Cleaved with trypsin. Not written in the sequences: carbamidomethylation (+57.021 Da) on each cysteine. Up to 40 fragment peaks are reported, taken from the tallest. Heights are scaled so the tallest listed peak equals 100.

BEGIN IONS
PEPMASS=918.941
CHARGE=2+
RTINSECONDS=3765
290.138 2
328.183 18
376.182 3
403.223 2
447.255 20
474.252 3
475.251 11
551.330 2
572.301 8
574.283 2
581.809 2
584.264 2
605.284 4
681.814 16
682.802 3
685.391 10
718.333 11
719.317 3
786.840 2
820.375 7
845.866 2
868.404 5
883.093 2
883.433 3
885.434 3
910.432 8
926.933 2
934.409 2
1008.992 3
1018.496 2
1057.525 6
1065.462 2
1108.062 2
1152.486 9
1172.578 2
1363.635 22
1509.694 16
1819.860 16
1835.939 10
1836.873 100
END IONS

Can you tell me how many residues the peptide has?
Its length is 16 residues.

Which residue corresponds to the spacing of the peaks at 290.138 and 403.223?
The spacing comes out at 113.085. That corresponds to leucine or isoleucine (L/I), residue mass 113.084.

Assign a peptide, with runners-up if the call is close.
{"VIDFPISNMTNSDIDR": 0.98}

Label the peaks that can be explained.
- precursor, 1836.873
- a4, 447.255
- b3, 328.183
- y13, 1509.694
- y12^2, 681.814
- b4, 475.251
- b6, 685.391
- y10, 1152.486
- b5, 572.301
- precursor-NH3^2, 910.432
- y7, 820.375
- y5, 605.284
- y6, 719.317
- int(IDF), 376.182
- y9, 1065.462
- y3, 403.223
- y2, 290.138